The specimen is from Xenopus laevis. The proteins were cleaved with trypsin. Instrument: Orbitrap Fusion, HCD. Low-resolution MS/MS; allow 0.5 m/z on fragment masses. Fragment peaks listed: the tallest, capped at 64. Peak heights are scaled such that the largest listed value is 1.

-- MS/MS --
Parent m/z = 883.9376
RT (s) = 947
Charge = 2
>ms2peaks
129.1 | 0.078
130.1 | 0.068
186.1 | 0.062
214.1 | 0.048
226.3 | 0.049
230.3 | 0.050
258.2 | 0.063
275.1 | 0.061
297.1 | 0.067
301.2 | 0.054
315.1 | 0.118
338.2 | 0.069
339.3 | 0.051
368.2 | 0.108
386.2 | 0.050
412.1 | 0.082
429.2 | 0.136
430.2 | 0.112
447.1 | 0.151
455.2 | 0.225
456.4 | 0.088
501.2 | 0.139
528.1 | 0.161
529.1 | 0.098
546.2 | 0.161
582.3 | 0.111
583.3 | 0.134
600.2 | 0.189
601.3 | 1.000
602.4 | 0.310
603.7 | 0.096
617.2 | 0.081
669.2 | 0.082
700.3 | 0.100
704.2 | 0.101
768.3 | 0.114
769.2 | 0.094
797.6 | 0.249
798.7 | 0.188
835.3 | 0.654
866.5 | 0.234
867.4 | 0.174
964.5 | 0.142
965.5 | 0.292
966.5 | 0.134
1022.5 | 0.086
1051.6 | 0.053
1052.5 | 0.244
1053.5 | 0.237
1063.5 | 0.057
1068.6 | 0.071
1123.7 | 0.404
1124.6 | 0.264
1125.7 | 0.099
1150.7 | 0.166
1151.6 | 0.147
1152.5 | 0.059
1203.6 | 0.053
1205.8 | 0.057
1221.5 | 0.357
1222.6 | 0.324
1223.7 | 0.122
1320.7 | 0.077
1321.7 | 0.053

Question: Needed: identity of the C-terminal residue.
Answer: Lysine (K)

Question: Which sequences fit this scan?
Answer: SGSTNVASVS[Phospho]PVPAGTKK (98%)

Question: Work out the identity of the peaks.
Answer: y1-H2O 129.1 | b3-H2O 214.1 | y2-NH3 258.2 | y2 275.1 | b4-H2O 315.1 | b5-H2O 429.2 | b5 447.1 | b6 546.2 | y6-H2O 583.3 | b7-NH3 600.2 | y6 601.3 | y6+i 602.4 | b7 617.2 | y7 700.3 | b8 704.2 | y15^2 768.3 | y8 797.6 | precursor-H3PO4^2 835.3 | y9-H3PO4 866.5 | y9 964.5 | y10-H3PO4 965.5 | y10-H3PO4+i 966.5 | y11-H3PO4 1052.5 | y10 1063.5 | b12-H3PO4 1068.6 | y12-H3PO4 1123.7 | y12-H3PO4+i 1124.6 | y11 1150.7 | y11+i 1151.6 | y12-H2O 1203.6 | y12 1221.5 | y13 1320.7 | y13+i 1321.7